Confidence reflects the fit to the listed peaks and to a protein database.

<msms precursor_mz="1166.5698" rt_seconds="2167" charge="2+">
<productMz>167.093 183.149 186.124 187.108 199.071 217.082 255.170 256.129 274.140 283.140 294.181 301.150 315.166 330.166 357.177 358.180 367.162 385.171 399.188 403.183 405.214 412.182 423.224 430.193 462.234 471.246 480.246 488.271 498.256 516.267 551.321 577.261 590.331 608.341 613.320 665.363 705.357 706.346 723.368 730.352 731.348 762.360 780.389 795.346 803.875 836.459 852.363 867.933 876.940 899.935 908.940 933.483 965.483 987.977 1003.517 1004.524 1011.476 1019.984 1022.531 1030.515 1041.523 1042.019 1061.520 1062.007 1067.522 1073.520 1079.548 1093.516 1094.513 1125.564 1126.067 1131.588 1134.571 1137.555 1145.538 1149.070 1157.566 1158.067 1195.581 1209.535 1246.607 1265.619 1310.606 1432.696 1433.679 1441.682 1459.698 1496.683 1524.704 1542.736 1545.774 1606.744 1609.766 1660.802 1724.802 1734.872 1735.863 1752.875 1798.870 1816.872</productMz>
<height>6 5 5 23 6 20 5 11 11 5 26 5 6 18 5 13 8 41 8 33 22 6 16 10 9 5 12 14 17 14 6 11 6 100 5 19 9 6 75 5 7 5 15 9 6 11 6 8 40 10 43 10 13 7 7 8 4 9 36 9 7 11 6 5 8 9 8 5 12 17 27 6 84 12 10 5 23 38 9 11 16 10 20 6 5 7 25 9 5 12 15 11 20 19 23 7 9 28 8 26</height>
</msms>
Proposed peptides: no peptide assigned
Measured neutral mass: 2331.125 Da

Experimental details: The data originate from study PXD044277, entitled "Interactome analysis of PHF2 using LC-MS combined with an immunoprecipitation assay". The origin of the sample is Homo sapiens. Conditions of this sample: strain: HepG2; material: cells; genotype: overexpression of Flag/SBP-tagged PHF2; extract: anti-Flag affinity pull-down; treatment: bait: Flag/SBP-PHF2. Digestion was done with trypsin. Recorded with HCD fragmentation (instrument: Q Exactive).